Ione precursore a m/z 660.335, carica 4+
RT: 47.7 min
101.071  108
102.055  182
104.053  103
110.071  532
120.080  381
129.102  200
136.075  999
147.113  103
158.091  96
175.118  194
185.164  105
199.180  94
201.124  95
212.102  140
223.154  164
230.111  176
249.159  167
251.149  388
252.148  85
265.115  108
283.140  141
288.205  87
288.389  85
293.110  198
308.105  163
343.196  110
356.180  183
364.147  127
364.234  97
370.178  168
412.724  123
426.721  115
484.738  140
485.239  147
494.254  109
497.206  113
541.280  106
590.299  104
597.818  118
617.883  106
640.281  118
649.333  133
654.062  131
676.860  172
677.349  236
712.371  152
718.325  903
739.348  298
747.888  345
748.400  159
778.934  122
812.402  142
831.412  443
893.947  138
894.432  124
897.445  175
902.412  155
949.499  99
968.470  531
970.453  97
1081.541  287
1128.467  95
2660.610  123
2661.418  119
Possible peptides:
1) NKHEMVIYEAASAIIHLPNC[Carbamidomethyl]TAR (99%)
Modifications: carbamidomethylation on C20
Chemical formula: C114H184N34O34S2
Matched intensity: 65%
Neutral mass: 2637.311 Da
Order not shown by the fragments: N1-M5, S12-A13, P18-A22
Peak annotations: 175.118 (y1) | 718.325 (y6) | 831.412 (y7) | 968.470 (y8) | 484.738 (y8^2) | 1081.541 (y9) | 541.280 (y9^2) | 597.818 (y10^2) | 676.860 (y12^2) | 712.371 (y13^2) | 747.888 (y14^2) | 812.402 (y15^2) | 893.947 (y16^2) | 640.281 (b5) | 739.348 (b6) | 370.178 (b6^2) | 426.721 (b7^2) | 158.091 (y1-NH3) | 212.102 (internal-PN) | 223.154 (internal-IH-CO) | 230.111 (internal-AAS) | 251.149 (internal-IH) | 265.115 (internal-YE-CO) | 293.110 (internal-YE) | 343.196 (internal-ASAI) | 364.147 (internal-YEA) | 364.234 (internal-IIH) | 102.055 (imm. E) | 104.053 (imm. M) | 110.071 (imm. H) | 136.075 (imm. Y) | 485.239 (y8^2+i)

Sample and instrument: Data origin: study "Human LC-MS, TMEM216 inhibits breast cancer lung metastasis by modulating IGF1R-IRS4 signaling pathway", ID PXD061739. The sample is from Homo sapiens. The study examines how TMEM216 restrains breast cancer lung metastasis through IGF1R-IRS4 signaling. To find TMEM216-associated proteins, Flag-tagged TMEM216 was expressed in 293FT cells, affinity-purified, and the eluate was resolved by SDS-PAGE and analyzed by mass spectrometry. Only a single run is deposited. Proteolytic enzyme: trypsin. The measurements used Q Exactive as the mass spectrometer and HCD for fragmentation.